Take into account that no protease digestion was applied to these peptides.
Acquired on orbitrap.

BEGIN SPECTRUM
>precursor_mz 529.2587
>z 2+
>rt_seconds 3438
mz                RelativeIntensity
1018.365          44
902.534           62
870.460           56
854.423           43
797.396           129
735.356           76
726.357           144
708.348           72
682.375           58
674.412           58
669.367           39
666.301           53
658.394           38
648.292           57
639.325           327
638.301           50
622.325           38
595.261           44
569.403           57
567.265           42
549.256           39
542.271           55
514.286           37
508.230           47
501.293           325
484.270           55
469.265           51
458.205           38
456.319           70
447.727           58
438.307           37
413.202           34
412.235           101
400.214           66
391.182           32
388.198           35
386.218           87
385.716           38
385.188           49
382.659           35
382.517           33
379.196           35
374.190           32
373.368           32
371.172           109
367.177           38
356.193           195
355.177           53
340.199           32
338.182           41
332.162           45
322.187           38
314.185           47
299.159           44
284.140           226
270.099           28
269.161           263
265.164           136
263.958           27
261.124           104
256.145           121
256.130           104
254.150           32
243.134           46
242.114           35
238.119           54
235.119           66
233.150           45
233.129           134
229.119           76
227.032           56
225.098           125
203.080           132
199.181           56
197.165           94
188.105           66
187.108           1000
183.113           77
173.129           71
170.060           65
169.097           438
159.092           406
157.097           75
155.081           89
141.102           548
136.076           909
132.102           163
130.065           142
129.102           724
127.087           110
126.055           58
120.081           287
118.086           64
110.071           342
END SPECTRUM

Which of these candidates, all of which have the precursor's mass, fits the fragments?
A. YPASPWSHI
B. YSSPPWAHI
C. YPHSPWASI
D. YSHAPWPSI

Choice A, YPASPWSHI. Number of matched b and y ions: 10 for A, 4 for B, 4 for C and 2 for D.

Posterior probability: 99%
Peak identities:
- 110.071: imm. H
- 132.102: y1+
- 136.076: imm. Y
- 159.092: imm. W
- 233.129: a2+
- 238.119: internal PAS-H2O
- 256.130: internal PAS
- 261.124: b2+
- 269.161: y2+
- 332.162: b3+
- 338.182: y3-H2O+
- 356.193: y3+
- 371.172: internal SPW
- 447.727: y8++
- 458.205: internal SPWS
- 508.230: internal PWSH
- 542.271: y4+
- 639.325: y5+
- 708.348: y6-H2O+
- 726.357: y6+
- 797.396: y7+